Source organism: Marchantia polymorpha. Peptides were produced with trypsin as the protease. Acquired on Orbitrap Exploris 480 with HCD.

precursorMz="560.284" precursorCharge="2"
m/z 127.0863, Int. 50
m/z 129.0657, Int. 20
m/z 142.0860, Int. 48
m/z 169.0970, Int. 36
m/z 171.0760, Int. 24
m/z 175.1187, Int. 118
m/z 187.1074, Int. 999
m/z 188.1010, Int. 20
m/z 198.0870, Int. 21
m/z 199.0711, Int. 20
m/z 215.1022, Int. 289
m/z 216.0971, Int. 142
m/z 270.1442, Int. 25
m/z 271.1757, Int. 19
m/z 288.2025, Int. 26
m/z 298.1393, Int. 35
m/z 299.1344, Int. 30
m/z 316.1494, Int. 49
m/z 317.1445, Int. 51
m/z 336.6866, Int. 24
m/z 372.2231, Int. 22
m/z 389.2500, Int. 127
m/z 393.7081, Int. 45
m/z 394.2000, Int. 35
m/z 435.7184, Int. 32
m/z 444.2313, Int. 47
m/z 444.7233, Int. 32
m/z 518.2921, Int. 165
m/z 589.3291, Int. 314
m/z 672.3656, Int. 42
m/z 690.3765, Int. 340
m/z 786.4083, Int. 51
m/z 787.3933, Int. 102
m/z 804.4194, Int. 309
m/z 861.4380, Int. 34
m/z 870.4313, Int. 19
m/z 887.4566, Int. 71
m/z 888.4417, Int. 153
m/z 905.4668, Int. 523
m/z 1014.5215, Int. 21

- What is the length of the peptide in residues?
  Length: 10 residues.

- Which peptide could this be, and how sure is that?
  DVTNTAETLR
Reliability: 99%
Alternatives: none

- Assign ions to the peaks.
  y1 (175.12); y2 (288.20); y3 (389.25); y4 (518.29); y5 (589.33); y6 (690.38); y7 (804.42); y8 (905.47); b2 (215.10); b3 (316.15); y2-NH3 (271.18); y3-NH3 (372.22); y6-H2O (672.37); y6-H2O^2 (336.69); y7-H2O (786.41); y7-NH3 (787.39); y7-H2O^2 (393.71); y7-NH3^2 (394.20); y8-H2O (887.46); y8-NH3 (888.44); y8-H2O^2 (444.23); y8-NH3^2 (444.72); b3-H2O (298.14); a2 (187.11); int. TN-CO (188.10); int. TN-H2O (198.09); int. TN (216.10); int. TNT-H2O (299.13); int. TNT (317.14)

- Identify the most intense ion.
  The peak at m/z 187.1074 is assigned to a2, which represents the first 2 residues (DV), charge 1+, minus CO.